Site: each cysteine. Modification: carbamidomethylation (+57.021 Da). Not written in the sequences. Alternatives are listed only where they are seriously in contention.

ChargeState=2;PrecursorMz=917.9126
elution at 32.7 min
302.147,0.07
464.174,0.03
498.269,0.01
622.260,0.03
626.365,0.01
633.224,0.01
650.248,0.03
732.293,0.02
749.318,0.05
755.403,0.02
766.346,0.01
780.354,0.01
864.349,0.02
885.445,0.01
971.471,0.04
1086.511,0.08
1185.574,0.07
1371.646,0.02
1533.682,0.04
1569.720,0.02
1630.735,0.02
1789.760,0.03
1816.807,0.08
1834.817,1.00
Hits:
- YNGEWVDSEEKPVPW (99%)
Precursor error: -5.6 ppm; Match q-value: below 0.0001; Taxon: Periconia digitata; Precursor neutral mass: 1833.811 Da; Order not fixed by the main ion series: Y1-E4, S8-E9, P12-V13
Peak annotations:
302.147,0.07 (y2)
464.174,0.03 (b4)
498.269,0.01 (y4)
622.260,0.03 (a5)
626.365,0.01 (y5)
633.224,0.01 (b5-NH3)
650.248,0.03 (b5)
732.293,0.02 (b6-NH3)
749.318,0.05 (b6)
755.403,0.02 (y6)
766.346,0.01 (?)
780.354,0.01 (?)
864.349,0.02 (b7)
885.445,0.01 (?)
971.471,0.04 (y8)
1086.511,0.08 (y9)
1185.574,0.07 (y10)
1371.646,0.02 (y11)
1533.682,0.04 (b13)
1569.720,0.02 (?)
1630.735,0.02 (b14)
1789.760,0.03 (?)
1816.807,0.08 (?)
1834.817,1.00 (parent)

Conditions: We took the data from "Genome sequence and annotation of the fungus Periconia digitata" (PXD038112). The sample material stems from Periconia digitata. Sample conditions: strain: Y3 (CNCM I-4278); material: mycelium. The enzyme used for digestion was trypsin. For these measurements the instrument was timsTOF Pro.